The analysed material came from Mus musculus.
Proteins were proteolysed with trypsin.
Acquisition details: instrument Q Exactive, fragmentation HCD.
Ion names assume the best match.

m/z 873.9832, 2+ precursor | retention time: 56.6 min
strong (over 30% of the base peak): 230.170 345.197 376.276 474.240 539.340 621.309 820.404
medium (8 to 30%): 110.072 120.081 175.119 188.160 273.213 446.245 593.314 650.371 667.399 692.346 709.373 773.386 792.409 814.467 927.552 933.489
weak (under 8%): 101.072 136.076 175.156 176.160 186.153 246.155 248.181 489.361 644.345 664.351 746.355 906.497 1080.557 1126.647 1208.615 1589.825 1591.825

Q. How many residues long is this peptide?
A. The peptide is 10 residues long.

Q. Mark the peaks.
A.
ion	m/z
intact tag	230.170
y1	376.276
b1	345.197
b5	820.404
b2	474.240
b3	621.309
y2	539.340
b4	692.346
b6	933.489
y4	814.467
a2	446.245
imm. F	120.081
y3	667.399
a3	593.314
a5	792.409
y5	927.552
y3-NH3	650.371
b7	1080.557
b8	1208.615
a4	664.351
imm. Y	136.076
imm. Q	101.072
y7	1126.647

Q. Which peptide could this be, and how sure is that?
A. (+229.16)-DEFAQLFQYK(+229.16)
Probability: 90%

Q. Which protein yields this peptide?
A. Autophagy-related protein 9A (Atg9a, Q68FE2), residues 463 to 472.

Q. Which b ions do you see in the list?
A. b1, b2, b3, b4, b5, b6, b7 and b8.

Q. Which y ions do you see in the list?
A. y1, y2, y3, y4, y5 and y7.